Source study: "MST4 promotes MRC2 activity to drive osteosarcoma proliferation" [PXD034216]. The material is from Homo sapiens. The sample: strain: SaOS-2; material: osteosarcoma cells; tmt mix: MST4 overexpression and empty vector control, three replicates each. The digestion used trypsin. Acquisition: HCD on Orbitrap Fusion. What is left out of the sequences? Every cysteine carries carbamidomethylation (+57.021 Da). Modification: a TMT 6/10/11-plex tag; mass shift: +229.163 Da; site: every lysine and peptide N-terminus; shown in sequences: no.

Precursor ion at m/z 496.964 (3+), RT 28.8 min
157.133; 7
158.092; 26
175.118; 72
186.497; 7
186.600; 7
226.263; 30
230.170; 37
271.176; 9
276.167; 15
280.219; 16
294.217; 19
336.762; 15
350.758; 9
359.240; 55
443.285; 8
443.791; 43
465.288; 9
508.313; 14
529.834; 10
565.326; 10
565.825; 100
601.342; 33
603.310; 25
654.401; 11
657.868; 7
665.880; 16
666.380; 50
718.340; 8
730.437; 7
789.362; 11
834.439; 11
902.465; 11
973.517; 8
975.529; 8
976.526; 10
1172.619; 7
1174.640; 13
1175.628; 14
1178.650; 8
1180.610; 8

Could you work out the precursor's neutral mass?
1487.870 Da, from (m/z − 1.00728) × 3.

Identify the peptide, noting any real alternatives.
{"KIADEDALR": 0.99}

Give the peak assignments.
y1-NH3 at 158.092; y1 at 175.118; intact tag at 230.170; y2-NH3 at 271.176; b1++ at 294.217; b2++ at 350.758; y3 at 359.240; b4++ at 443.791; b5++ at 508.313; b6++ at 565.825; b7++ at 601.342; y5 at 603.310; y6 at 718.340; y7 at 789.362; y8 at 902.465

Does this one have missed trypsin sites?
Uncut after K1; total 1.

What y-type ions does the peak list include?
y1, y3, y5, y6, y7 and y8.